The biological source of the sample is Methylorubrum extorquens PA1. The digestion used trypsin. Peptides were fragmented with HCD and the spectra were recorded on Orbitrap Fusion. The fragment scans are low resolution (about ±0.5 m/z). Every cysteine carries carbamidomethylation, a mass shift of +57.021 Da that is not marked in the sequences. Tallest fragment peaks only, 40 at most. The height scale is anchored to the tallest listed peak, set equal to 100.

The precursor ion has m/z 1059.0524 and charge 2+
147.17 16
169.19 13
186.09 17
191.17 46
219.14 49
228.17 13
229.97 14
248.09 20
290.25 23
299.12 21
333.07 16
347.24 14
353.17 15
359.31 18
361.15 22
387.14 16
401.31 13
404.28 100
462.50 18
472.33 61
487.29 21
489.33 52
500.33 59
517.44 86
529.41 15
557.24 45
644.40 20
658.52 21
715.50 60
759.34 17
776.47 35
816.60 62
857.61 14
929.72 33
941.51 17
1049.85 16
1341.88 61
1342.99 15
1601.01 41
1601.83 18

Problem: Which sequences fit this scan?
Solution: AFANIGSDPALMLTGPVDVTK
Estimated confidence: 0.99

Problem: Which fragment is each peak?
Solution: 147.17: y1, 248.09: y2, 347.24: y3, 462.50: y4, 658.52: y6, 715.50: y7, 816.60: y8, 929.72: y9, 1341.88: y13, 1601.01: y16, 857.61: y17++, 219.14: b2, 290.25: b3, 404.28: b4, 517.44: b5, 776.47: b8, 500.33: b5-NH3, 644.40: b7-NH3, 759.34: b8-NH3, 191.17: a2, 489.33: a5, 1342.99: y13 isotope, 1601.83: y16 isotope